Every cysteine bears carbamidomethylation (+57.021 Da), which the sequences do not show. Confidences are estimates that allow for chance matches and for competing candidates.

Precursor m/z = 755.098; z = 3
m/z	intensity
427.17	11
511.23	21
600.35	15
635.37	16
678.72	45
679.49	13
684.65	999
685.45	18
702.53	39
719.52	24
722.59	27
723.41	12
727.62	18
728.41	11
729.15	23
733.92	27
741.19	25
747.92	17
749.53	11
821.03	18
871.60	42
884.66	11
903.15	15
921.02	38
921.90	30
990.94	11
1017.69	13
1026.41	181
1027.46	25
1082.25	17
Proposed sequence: VLPLVTKPITYQGNEVGAVHK 0.90
Mods: none
Theoretical neutral mass: 2262.2736 Da
Matched intensity: 72%
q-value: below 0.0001
Observed mass: 2262.272 Da
Residues the ladder does not order: V1-L2, P3-L4, T6-V16, G17-K21
Peak annotations:
y5	511.23
y19^3+	684.65
y16^2+	871.60
y17^2+	921.02
y19^2+	1026.41

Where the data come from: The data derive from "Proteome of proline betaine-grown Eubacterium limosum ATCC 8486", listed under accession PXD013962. Taxon: Eubacterium limosum. The protease here was trypsin. MS instrument: Orbitrap Fusion. MS2 resolution: low (0.5 m/z tolerance).